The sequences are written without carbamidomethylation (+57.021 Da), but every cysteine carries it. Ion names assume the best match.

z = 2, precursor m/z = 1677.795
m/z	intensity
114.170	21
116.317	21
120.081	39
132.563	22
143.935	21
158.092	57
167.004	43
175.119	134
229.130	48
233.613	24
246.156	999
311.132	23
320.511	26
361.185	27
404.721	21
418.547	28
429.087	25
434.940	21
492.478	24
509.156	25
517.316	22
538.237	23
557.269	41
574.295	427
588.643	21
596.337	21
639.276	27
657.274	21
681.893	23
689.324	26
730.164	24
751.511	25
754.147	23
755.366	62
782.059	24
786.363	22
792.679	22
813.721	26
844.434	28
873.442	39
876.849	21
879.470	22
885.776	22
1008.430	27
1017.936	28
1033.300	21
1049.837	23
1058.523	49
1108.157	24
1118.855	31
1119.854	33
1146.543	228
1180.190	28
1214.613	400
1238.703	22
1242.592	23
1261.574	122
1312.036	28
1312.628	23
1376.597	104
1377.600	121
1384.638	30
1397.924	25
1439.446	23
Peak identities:
- y1, 175.119
- y2, 246.156
- y3, 361.185
- y5, 574.295
- y6, 689.324
- y8, 873.442
- y10, 1058.523
- y12, 1214.613
- b7, 755.366
- b10, 1146.543
- b11, 1261.574
- b12, 1376.597
- y1-NH3, 158.092
- y2-NH3, 229.130
- y5-NH3, 557.269
- YDDD internal, 509.156
- immonium F, 120.081
- b12 isotope, 1377.600
Ranking:
#1 VGPDTERIYDDDFFQNLDGVANALDNVDAR - very likely, 90%
Modifications: none
Share of listed intensity explained: 72%
Protein match: Ubiquitin-like modifier-activating enzyme 1 (UBA1, P22314)
Position in protein: 552-581
Measured neutral mass: 3353.575 Da
Order taken from the database: V1-R7, I8-D10, F13-D18, G19-V20, A21-N22, A23-L24, N26-V27

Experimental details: The sample was sourced from Homo sapiens. Sample conditions: clinical group: histologically normal; time: fetal; material: ovary; extract: basic reversed-phase peptide fractionation; method: basic reversed-phase fractionation, LTQ Orbitrap Velos; fraction: 11. The proteins were cleaved with trypsin. Fragment ions were generated by HCD.